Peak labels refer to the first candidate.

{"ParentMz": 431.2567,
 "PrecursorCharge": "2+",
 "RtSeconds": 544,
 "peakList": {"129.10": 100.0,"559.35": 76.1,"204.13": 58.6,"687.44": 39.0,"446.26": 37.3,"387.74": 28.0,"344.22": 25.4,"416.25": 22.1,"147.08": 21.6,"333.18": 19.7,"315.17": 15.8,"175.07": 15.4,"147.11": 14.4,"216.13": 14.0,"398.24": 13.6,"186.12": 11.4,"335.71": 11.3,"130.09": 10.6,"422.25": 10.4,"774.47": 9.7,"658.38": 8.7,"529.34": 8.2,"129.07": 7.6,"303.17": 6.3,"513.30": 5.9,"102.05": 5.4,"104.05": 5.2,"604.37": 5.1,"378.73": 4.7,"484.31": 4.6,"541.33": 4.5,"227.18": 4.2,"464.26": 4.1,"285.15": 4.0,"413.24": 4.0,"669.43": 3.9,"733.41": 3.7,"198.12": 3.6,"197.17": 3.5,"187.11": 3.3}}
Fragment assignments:
m/z 147.11: y1+
m/z 204.13: y2+
m/z 333.18: y3+
m/z 446.26: y4+
m/z 559.35: y5+
m/z 687.44: y6+
m/z 344.22: y6++
m/z 774.47: y7+
m/z 387.74: y7++
m/z 175.07: b2+
m/z 303.17: b3+
m/z 416.25: b4+
m/z 529.34: b5+
m/z 658.38: b6+
m/z 129.10: y1-H2O+
m/z 130.09: y1-NH3+
m/z 186.12: y2-H2O+
m/z 187.11: y2-NH3+
m/z 315.17: y3-H2O+
m/z 541.33: y5-H2O+
m/z 669.43: y6-H2O+
m/z 335.71: y6-NH3++
m/z 378.73: y7-H2O++
m/z 285.15: b3-H2O+
m/z 398.24: b4-H2O+
m/z 147.08: a2+
m/z 422.25: p-H2O++
m/z 198.12: internal SK-H2O
m/z 216.13: internal SK
m/z 227.18: internal LL
m/z 413.24: internal LLEG
m/z 484.31: internal KLLE
m/z 102.05: immonium E
Putative peptide: SSKLLEGK (confident)
Backbone bonds with an ion: 7 of 7
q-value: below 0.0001
Protein match: Enoyl-[acyl-carrier-protein] reductase [NADH] (Amuc_1642, B2UM18)
Protein positions: 2-9
Stretches of unproven order: none

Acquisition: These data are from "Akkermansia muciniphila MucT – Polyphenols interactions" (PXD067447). Biological source: Akkermansia muciniphila ATCC BAA-835. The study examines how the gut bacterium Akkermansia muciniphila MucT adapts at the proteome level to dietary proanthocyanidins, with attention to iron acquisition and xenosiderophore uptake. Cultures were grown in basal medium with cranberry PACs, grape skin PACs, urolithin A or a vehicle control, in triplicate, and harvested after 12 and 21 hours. Enzyme: trypsin. Tandem mass spectra were obtained on Orbitrap Exploris 480 by means of HCD fragmentation.